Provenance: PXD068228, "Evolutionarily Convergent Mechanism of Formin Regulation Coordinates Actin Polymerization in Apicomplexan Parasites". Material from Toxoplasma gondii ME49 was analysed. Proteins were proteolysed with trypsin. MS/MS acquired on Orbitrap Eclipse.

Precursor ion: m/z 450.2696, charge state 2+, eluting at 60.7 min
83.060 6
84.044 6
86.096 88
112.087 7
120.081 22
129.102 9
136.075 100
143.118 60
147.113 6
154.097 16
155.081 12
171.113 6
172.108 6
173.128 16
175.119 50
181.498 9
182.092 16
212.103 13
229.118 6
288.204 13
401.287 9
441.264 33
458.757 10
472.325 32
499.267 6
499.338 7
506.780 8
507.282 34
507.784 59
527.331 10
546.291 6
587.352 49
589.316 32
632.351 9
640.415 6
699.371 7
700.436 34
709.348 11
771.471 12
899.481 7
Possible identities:
1. QALDALLR - 99%
Chemical formula: C39H70N12O12; Error: +1.1 ppm; Matched intensity: 43%; Backbone bonds with an ion: 7 of 7; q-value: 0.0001; From protein: Nop14-like family protein (TGME49_313130, A0A125YJC1); Protein positions: 234-241; Organism: Toxoplasma gondii; Precursor neutral mass: 898.525 Da; Residues the ladder does not order: none
What each peak is: y1 = 175.119; y2 = 288.204; y3 = 401.287; y4 = 472.325; y5 = 587.352; y6 = 700.436; y7 = 771.471; b2-H2O = 182.092; a2 = 172.108; parent-H2O^2 = 441.264; LD internal = 229.118; Q-NH3 immonium = 84.044; L/I immonium = 86.096; R-NH3 immonium = 112.087